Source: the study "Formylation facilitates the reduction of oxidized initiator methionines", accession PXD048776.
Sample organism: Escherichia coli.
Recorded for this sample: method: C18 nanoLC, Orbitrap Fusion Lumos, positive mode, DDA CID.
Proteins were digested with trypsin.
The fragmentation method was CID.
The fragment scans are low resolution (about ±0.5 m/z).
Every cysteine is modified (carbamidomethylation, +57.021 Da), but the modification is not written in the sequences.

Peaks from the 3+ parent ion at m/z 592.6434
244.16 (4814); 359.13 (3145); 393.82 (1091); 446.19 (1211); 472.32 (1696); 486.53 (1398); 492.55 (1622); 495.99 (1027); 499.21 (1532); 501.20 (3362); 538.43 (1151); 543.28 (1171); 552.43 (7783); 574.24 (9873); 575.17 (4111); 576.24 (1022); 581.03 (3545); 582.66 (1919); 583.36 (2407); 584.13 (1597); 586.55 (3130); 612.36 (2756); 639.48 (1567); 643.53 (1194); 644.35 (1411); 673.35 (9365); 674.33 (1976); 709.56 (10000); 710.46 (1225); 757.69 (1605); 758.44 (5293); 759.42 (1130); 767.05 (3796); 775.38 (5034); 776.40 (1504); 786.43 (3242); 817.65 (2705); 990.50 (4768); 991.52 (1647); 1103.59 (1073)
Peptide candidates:
* AALDQLYSQLSNLDPK (99%)
Chemical formula: C78H126N20O27 | Calculated mass: 1774.9101 Da | Intensity explained: 64% | Backbone bonds with an ion: 9 of 15 | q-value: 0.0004 | Source protein: Outer membrane protein A (ompA, P0A911) | Protein positions: 236-251 | Taxon: Escherichia coli | Peptide ends: one end was not made by the enzyme | Stretches of unproven order: L3-Q5, S8-Q9, S11-N12, P15-K16
Identified fragments:
* 244.16 = y2
* 359.13 = y3
* 393.82 = y7^2
* 472.32 = y4
* 495.99 = b9^2
* 499.21 = b5
* 501.20 = y9^2
* 543.28 = b10-H2O^2
* 552.43 = b10^2
* 582.66 = y10^2
* 612.36 = b6
* 639.48 = y11^2
* 673.35 = y6
* 674.33 = y6 M+1
* 709.56 = b13^2
* 767.05 = b14^2
* 775.38 = b7
* 776.40 = b7 M+1
* 786.43 = y7
* 817.65 = y14^2
* 990.50 = b9
* 991.52 = b9 M+1
* 1103.59 = b10